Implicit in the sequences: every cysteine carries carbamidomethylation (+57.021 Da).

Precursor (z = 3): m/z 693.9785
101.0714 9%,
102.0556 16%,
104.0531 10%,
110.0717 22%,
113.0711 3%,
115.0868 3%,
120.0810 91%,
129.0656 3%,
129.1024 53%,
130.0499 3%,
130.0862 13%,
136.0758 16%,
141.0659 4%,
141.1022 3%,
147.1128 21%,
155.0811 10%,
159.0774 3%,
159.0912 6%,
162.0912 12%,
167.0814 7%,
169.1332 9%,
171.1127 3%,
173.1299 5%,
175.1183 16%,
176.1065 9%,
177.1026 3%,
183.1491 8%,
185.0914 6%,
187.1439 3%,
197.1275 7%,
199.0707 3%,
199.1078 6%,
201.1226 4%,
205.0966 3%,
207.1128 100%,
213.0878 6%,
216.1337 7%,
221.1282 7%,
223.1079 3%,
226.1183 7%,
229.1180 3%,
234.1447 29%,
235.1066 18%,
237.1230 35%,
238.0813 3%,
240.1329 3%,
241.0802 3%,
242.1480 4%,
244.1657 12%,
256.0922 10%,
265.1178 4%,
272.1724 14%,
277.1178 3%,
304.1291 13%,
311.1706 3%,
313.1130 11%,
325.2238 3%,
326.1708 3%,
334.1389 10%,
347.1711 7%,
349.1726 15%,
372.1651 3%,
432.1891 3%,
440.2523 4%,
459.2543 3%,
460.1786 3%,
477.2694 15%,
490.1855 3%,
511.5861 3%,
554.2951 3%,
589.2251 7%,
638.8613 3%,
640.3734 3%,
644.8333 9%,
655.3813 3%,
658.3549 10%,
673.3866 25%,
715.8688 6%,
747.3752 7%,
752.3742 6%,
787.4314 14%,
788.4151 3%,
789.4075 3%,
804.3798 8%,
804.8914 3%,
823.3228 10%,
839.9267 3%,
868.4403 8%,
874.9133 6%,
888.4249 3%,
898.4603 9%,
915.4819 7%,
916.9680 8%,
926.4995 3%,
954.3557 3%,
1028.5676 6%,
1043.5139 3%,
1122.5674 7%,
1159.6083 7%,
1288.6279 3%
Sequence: SFS(ph)ADGFEMLQNPVKDSK
Confidence: 95%
Could also be: S(ph)FSADGFEMLQNPVKDSK (5%)
Positional isomers that this scan does not fully resolve.
Modified residues: phosphorylation on S3 | Chemical formula: C87H135N22O33PS | Calculated mass: 2078.9020 Da | Error: +5.6 ppm | Explained intensity: 59% | Bonds covered: 12 of 17 | From protein: Retroelement silencing factor 1 (RESF1, Q9HCM1) | Precursor neutral mass: 2078.914 Da
Ions assigned, assuming the first: 101.0714 imm. Q; 102.0556 imm. E; 104.0531 imm. M; 120.0810 imm. F; 129.1024 y1-18; 130.0862 y1-17; 147.1128 y1; 169.1332 internal PV-28; 177.1026 internal GF-28; 197.1275 internal PV; 205.0966 internal GF; 207.1128 a2; 216.1337 y2-18; 234.1447 y2; 235.1066 b2; 242.1480 internal LQ; 277.1178 internal FE; 304.1291 b3-98; 311.1706 internal NPV; 325.2238 internal PVK; 334.1389 internal GFE; 349.1726 y3; 440.2523 internal PVKD; 459.2543 y4-18; 477.2694 y4; 490.1855 b5-98; 644.8333 y11^2; 655.3813 y6-18; 673.3866 y6; 787.4314 y7; 804.3798 y14^2; 823.3228 b8-98; 874.9133 b16-98^2; 898.4603 y8-17; 915.4819 y8; 954.3557 b9-98; 1028.5676 y9; 1159.6083 y10

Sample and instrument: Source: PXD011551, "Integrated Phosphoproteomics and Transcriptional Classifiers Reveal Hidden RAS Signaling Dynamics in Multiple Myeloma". Source species: Homo sapiens. Conditions of this sample: health: multiple myeloma; strain: AMO-1; extract: phosphopeptide enrichment (Fe3+-IMAC). Protease used: trypsin. Fragmentation by HCD; spectra measured on Q Exactive Plus.